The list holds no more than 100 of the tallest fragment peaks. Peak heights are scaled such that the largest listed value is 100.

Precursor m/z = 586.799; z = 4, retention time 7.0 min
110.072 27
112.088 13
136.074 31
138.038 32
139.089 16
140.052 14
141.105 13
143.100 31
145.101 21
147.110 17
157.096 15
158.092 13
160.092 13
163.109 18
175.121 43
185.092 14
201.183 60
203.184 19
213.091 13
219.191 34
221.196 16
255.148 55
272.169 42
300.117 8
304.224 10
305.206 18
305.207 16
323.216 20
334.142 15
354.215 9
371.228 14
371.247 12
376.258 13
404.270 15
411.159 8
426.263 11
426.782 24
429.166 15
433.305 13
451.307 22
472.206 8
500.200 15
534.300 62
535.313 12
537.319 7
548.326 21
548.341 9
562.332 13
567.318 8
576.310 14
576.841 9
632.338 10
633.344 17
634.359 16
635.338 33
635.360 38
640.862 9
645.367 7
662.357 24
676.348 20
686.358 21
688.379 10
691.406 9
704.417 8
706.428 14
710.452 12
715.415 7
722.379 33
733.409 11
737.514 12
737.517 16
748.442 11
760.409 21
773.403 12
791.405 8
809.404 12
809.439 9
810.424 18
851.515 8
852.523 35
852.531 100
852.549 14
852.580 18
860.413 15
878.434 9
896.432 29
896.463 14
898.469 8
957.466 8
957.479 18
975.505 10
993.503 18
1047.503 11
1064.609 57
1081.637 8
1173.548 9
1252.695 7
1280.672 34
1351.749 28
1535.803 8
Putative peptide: [+304.2054]-K[+304.2054]DPN[+0.9840]SEAPSSSTYVPR
Probability: 90%
Not ruled out: [+304.2054]-K[+304.2054]DPNSEAPSSSTYVPR isolated at M+1, 10%
Modified residues: an iTRAQ 8-plex tag on the N-terminus, an iTRAQ 8-plex tag on K1 and deamidation on N4 | Molecular formula: C87[13C]14H162N26[15N]2O35 | Calculated monoisotopic mass: 2343.2168 Da | Intensity explained: 38% | Bond coverage: 13 of 15 | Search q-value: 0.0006 | Neutral mass: 2343.167 Da | Residues the ladder does not order: P3-N4, S5-E6
Peak labels for the leading candidate: 136.074 (imm. Y), 158.092 (y1-NH3), 175.121 (y1), 255.148 (y2-NH3), 272.169 (y2), 300.117 (int PN[+0.9840]S), 354.215 (y3-NH3), 371.247 (y3), 534.300 (y4), 567.318 (b5-H2O²⁺), 632.338 (b6-NH3²⁺), 635.360 (y5), 640.862 (b6²⁺), 722.379 (y6), 737.514 (b1), 791.405 (y7-H2O), 809.404 (y7), 852.531 (b2), 878.434 (y8-H2O), 896.432 (y8), 975.505 (y9-H2O), 993.503 (y9), 1047.503 (y10-NH3), 1064.609 (b4), 1252.695 (a6), 1280.672 (b6), 1351.749 (b7), 1535.803 (b9)

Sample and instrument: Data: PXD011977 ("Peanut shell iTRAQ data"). The material is from Arachis hypogaea. The sample: run type: fraction series; material: shell; extract: high-pH reversed-phase peptide fraction; itraq channels: mixed treatment conditions. enzyme=trypsin. Instrument for these spectra: TripleTOF 5600.